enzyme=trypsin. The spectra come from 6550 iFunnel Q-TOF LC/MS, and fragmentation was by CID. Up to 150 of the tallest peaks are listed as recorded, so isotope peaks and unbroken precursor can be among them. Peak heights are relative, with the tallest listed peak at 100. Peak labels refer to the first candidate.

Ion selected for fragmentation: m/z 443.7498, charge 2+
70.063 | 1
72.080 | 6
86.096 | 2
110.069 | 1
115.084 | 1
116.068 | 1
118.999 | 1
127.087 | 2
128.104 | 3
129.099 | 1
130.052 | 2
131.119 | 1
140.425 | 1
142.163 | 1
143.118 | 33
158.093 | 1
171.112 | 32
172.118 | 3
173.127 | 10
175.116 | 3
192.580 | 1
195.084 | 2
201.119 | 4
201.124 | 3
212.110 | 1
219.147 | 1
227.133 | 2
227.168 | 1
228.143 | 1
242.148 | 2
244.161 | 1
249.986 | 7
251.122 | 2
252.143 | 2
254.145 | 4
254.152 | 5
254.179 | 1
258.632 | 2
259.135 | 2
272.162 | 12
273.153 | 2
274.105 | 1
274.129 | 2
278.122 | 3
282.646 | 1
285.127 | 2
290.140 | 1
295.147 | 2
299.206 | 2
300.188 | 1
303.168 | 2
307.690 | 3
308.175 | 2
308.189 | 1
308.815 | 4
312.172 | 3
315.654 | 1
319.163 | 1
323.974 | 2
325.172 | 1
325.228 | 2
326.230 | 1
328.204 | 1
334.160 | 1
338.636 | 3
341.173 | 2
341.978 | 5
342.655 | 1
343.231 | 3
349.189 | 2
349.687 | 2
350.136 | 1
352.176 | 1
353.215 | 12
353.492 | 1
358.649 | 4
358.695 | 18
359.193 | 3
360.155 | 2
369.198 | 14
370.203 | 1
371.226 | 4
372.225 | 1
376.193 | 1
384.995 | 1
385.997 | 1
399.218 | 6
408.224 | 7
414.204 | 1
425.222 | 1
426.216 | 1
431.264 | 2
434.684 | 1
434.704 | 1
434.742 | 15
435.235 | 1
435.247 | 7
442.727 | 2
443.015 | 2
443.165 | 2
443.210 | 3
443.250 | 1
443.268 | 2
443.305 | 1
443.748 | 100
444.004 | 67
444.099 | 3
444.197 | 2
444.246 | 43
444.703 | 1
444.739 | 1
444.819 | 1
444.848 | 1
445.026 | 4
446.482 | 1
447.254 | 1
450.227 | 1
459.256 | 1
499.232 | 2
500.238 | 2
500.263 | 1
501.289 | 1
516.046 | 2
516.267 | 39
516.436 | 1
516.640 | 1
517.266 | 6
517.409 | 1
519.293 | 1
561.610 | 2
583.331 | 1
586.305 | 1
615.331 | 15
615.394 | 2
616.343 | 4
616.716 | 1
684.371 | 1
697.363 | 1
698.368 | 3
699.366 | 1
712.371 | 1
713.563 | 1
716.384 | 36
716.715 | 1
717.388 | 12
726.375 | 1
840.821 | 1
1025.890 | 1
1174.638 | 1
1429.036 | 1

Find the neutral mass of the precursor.
Evaluating 2 × (m/z − 1.00728) gives 885.485 Da.

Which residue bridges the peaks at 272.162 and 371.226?
Between the peaks lies a gap of 99.064, matching valine (V), for which the residue mass is 99.068.

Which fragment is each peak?
72.080: V immonium
110.069: H immonium
143.118: a2
158.093: y1-NH3
171.112: b2
173.127: VT-CO internal
175.116: y1
201.124: VT internal
244.161: a3
254.152: b3-H2O
258.632: y4^2+
259.135: y4^2+ M+1
272.162: b3
295.147: y2-NH3
300.188: VTV internal
308.175: y5^2+
312.172: y2
343.231: a4
349.687: y6-H2O^2+
352.176: y3-NH3
353.215: b4-H2O
358.695: y6^2+
369.198: y3
370.203: y3 M+1
371.226: b4
399.218: y7-H2O^2+
408.224: y7^2+
434.742: precursor-H2O^2+
435.235: precursor-NH3^2+
435.247: precursor-H2O^2+ M+1
443.748: precursor^2+
499.232: y4-NH3
516.267: y4
517.266: y4 M+1
615.331: y5
698.368: y6-H2O
699.366: y6-H2O M+1
712.371: b7
716.384: y6
717.388: y6 M+1

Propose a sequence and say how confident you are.
AVTVFGHR (prob. 99%)

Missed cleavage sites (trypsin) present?
None present.

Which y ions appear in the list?
y1, y2, y3, y4, y5, y6 and y7.